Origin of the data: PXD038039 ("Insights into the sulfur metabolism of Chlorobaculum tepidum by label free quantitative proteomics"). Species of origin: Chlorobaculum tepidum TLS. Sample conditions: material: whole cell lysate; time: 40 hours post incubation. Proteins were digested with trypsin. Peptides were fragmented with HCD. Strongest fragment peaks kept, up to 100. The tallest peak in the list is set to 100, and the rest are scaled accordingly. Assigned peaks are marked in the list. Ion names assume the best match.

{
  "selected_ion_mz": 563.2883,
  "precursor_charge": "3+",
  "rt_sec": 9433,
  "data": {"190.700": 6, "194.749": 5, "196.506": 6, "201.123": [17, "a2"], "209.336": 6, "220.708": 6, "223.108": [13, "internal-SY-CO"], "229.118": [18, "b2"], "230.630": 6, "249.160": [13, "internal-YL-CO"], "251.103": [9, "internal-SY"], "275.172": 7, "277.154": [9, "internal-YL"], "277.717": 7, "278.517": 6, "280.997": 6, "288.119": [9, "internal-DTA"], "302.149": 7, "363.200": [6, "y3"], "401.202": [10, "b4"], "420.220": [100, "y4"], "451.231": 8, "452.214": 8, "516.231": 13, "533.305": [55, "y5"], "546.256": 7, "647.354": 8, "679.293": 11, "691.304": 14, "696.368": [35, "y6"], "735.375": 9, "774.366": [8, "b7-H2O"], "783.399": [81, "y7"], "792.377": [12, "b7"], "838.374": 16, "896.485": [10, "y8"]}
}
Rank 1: IDTALDYLSYLGTSR
Reliability: very strong, 99%
Mass error: -2.0 ppm
Intensity explained: 72%
Bond coverage: 8 of 14
Source protein: Peptidase, M16 family (CT1548, Q8KC77)
Position in protein: 565-579
Measured neutral mass: 1686.843 Da
Order taken from the database: I1-D2, T3-A4, L5-Y7, T13-R15